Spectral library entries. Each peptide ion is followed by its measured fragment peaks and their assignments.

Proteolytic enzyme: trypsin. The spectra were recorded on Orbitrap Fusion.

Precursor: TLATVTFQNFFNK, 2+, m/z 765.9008
129.102 140 y1-H2O
136.075 61
147.113 65 y1
173.091 71 AT internal
173.128 61 TV-CO internal
186.123 74
187.144 999 a2
201.123 73 TV internal
215.139 704 b2
243.134 77
254.149 93
261.156 153 y2
268.165 60 b3-H2O
286.176 236 b3
355.199 84
369.213 307 b4-H2O
387.224 133 b4
408.224 160 y3
440.286 77
450.271 76
468.281 147 b5-H2O
555.292 127 y4
638.296 64
649.833 83 y11-H2O 2+
669.337 174 y5
743.384 80
744.388 97
780.372 80 y6-NH3
797.394 197 y6
944.462 376 y7
987.477 72
988.477 83
1028.490 70 y8-NH3
1040.975 129
1045.509 977 y8
1144.577 307 y9
1245.625 302 y10
1298.646 61 y11-H2O
1299.646 63 y11-NH3
1316.661 332 y11
Probability: 99%

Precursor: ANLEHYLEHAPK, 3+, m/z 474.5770
129.102 520 y1-H2O
136.076 246 Y immonium
141.066 252
147.113 214 y1
159.076 152
169.061 196 b2-NH3
185.165 176
186.087 313 b2
200.139 265
226.155 228 y2-H2O
244.165 999 y2
315.203 187 y3
361.713 194
380.193 113 LEH internal
423.247 143
452.261 132 y4
468.902 321 precursor-NH3 3+
469.570 121
479.261 126
497.759 648 y8 2+
541.347 117
547.838 223
551.267 186
553.276 240 y9-H2O 2+
562.284 254 y9 2+
581.300 135 y5
593.304 178
600.802 240
603.310 202
614.295 114
618.822 660 y10 2+
667.329 190 y11-NH3 2+
675.844 443 y11 2+
681.328 276
694.388 202 y6
706.386 159
722.418 224
751.333 143
857.450 333 y7
994.504 114 y8
Probability: 99%

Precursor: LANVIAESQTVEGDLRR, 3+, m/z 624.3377
157.133 187 a2
171.149 94
173.451 81
175.118 81 y1
185.128 128 b2
186.123 96
199.143 84
199.180 82
233.163 93
244.165 135
261.159 82
288.133 178
299.171 175 b3
306.145 95
370.244 97 a4
398.239 91 b4
518.293 110
543.316 83
555.278 90
578.274 159
580.805 85 y10 2+
606.300 109
616.340 114
617.362 93
627.807 223
645.324 107 y11 2+
677.341 278
680.845 539 y12 2+
706.325 93
721.410 87
726.879 140
737.387 999 y13 2+
770.450 105
786.921 184 y14 2+
805.391 90
805.894 186
843.942 537 y15 2+
879.457 278 y16 2+
1021.517 104
1155.542 131
Probability: 99%